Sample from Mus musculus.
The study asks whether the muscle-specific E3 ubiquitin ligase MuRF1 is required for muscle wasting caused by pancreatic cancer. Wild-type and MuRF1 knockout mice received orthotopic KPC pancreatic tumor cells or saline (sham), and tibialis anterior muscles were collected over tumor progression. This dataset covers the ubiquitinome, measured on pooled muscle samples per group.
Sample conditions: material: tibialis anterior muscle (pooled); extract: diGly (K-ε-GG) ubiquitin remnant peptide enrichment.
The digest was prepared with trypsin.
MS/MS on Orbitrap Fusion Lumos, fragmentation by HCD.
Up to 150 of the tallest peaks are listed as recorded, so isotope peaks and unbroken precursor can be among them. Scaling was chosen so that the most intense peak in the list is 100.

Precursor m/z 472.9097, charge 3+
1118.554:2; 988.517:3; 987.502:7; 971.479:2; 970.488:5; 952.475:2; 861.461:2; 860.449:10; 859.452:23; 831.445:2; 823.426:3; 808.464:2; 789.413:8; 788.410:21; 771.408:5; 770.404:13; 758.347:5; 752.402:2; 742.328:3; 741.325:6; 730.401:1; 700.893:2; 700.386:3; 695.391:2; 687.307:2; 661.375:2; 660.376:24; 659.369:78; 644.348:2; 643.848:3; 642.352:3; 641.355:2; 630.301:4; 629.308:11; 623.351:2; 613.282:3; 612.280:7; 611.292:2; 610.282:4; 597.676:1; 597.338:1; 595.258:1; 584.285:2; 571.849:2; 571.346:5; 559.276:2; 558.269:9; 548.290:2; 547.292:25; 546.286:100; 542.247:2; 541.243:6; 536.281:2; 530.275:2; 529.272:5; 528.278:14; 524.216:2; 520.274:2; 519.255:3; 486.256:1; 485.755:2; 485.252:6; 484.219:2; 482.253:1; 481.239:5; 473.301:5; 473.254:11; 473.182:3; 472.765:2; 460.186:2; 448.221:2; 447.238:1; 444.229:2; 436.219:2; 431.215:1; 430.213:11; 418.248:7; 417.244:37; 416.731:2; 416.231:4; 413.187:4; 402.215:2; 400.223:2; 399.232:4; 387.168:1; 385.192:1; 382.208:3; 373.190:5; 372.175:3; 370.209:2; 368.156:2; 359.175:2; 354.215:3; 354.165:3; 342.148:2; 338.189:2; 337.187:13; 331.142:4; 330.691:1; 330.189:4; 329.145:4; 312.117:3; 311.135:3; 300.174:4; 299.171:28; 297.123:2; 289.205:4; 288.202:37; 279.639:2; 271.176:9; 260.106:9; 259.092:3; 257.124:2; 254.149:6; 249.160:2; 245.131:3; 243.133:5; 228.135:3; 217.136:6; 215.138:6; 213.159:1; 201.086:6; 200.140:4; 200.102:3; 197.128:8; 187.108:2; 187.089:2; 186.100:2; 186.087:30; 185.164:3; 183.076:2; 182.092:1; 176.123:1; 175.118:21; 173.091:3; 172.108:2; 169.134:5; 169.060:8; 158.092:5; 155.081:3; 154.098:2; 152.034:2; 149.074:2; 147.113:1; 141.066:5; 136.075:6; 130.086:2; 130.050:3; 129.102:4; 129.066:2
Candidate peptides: {"ANLMQAEIEELR": 0.99}
PTMs: none | Formula: C59H101N17O21S | Error: -0.4 ppm | Share of listed intensity explained: 77% | Bond coverage: 10 of 11 | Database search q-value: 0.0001
Fragment assignments: 158.09 = a2; 169.06 = b2-NH3; 172.11 = internal QA-CO; 173.09 = internal AE-CO; 175.12 = y1; 176.12 = y1 isotope; 183.08 = internal AE-H2O; 186.09 = b2; 187.09 = b2 isotope; 200.10 = internal QA; 200.14 = internal NL-CO; 201.09 = internal AE; 215.14 = internal EI-CO; 217.14 = internal LM-CO; 228.14 = internal NL; 243.13 = internal EI; 245.13 = internal LM; 259.09 = internal EE; 260.11 = internal MQ; 271.18 = a3; 288.20 = y2; 289.21 = y2 isotope; 299.17 = b3; 300.17 = b3 isotope; 311.14 = internal QAE-H2O; 329.15 = internal QAE; 330.19 = y5^2; 330.69 = y5^2 isotope; 331.14 = internal MQA; 354.17 = internal EIE-H2O; 359.18 = internal NLM; 372.18 = internal EIE; 373.19 = internal LMQ; 399.23 = y3-H2O; 402.22 = a4; 413.19 = b4-NH3; 417.24 = y3; 418.25 = y3 isotope; 430.21 = b4; 431.22 = b4 isotope; 444.23 = internal LMQA; 460.19 = internal MQAE; 485.25 = y8-H2O^2; 485.76 = y8-H2O^2 isotope; 486.26 = y8-H2O^2 2nd isotope; 528.28 = y4-H2O; 530.28 = a5; 541.24 = b5-NH3; 542.25 = b5-NH3 isotope; 546.29 = y4; 547.29 = y4 isotope; 548.29 = y4 2nd isotope; 558.27 = b5; 559.28 = b5 isotope; 612.28 = b6-NH3; 613.28 = b6-NH3 isotope; 629.31 = b6; 641.36 = y5-H2O; 659.37 = y5; 660.38 = y5 isotope; 661.38 = y5 2nd isotope; 741.33 = b7-NH3; 742.33 = b7-NH3 isotope; 758.35 = b7; 770.40 = y6-H2O; 771.41 = y6-H2O isotope; 788.41 = y6; 789.41 = y6 isotope; 859.45 = y7; 860.45 = y7 isotope; 970.49 = y8-NH3; 987.50 = y8; 1118.55 = y9